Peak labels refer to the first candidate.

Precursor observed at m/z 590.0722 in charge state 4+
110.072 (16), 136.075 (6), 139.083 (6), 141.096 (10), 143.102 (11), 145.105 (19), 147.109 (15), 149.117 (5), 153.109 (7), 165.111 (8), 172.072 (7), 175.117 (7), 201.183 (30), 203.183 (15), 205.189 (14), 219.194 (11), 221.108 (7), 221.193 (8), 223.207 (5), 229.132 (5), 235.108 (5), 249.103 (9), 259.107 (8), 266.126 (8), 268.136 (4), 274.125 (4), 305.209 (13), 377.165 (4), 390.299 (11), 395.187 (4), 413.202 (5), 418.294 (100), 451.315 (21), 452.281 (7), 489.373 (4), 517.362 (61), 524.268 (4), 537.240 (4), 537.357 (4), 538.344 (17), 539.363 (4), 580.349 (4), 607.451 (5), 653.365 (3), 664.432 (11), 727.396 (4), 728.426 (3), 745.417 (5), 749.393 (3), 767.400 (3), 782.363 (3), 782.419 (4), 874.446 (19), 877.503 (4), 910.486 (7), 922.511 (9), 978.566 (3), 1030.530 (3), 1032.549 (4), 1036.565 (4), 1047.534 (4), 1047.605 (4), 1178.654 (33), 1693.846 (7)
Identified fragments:
| m/z | ion |
|---|---|
| 418.294 | b1 |
| 517.362 | b2 |
| 451.315 | y1 |
| 538.344 | y2 |
| 110.072 | imm. H |
| 305.209 | cleaved tag |
| 390.299 | a1 |
| 664.432 | b3 |
| 922.511 | b6 |
| 266.126 | int. QH |
| 172.072 | int. GN |
| 910.486 | y5 |
| 1693.846 | y12 |
| 235.108 | int. FS |
| 489.373 | a2 |
| 524.268 | y6++ |
| 1047.534 | y6 |
| 782.419 | y4 |
| 653.365 | y3 |
| 1030.530 | y6-NH3 |
Best candidate: [+304.2054]-IVFSGNLFQHQEDSK[+304.2054]
Conf.: high
Next best: -
Chemical formula: C92[13C]14H165N27[15N]2O31
Theoretical neutral mass: 2356.2637 Da
Error: -1.7 ppm
Explained intensity: 48%
Backbone bonds with an ion: 10 of 14
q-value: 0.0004
Source protein: Protein Niban 2 (NIBAN2, Q96TA1)
Position in protein: 69-83
Organism: Homo sapiens

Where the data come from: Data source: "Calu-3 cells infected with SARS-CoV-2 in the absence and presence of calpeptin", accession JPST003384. Source species: Homo sapiens. Sample details: strain: Calu-3; material: cells. Proteolysis: trypsin. Tandem mass spectra were obtained on TripleTOF 5600.